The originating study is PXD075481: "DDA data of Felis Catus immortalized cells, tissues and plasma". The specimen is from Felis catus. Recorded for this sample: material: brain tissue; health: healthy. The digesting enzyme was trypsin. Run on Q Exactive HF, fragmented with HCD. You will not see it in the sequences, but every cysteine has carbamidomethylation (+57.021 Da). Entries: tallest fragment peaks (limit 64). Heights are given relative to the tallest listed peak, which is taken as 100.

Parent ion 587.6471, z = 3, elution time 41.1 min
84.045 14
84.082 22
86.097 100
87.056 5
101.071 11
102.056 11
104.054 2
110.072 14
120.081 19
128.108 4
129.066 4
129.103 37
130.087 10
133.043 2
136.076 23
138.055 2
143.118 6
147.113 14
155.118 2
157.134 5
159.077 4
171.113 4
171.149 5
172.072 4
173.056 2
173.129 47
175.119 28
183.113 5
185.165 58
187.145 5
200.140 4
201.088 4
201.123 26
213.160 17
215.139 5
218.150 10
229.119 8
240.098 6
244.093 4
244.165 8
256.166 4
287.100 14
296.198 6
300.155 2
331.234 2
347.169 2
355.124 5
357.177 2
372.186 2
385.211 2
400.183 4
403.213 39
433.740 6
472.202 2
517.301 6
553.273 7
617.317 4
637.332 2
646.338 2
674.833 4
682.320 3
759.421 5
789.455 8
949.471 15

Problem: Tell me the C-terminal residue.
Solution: Residue: lysine (K).

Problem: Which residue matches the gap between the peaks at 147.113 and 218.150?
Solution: The step is 71.037; alanine (A) has residue mass 71.037 and matches it.

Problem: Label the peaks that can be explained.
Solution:
84.045  immonium E-H2O
84.082  immonium K-NH3
86.097  immonium L/I
87.056  immonium N
102.056  immonium E
129.103  y1-H2O
130.087  y1-NH3
133.043  immonium C(cam)
147.113  y1
185.165  a2
200.140  y2-H2O
201.123  y2-NH3
213.160  b2
218.150  y2
287.100  DGN internal
296.198  b3-H2O
300.155  GEL internal
331.234  y3
372.186  GKGE internal
400.183  DGNI internal
517.301  y5
617.317  y12++
674.833  y13++
949.471  y9

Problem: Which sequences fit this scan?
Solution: VITVDGNICSGKGELAK
Assignment confidence: almost certain, 99%

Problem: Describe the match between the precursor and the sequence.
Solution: Using the theoretical m/z of 587.6452, one obtains an error of +3.2 ppm.

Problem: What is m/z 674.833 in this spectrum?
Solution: Assignment for m/z 674.833: y13++, i.e. the last 13 residues (DGNICSGKGELAK), charge 2+.

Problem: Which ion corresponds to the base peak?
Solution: The peak at m/z 86.097 is the ion immonium L/I, which here means the immonium ion of leucine or isoleucine.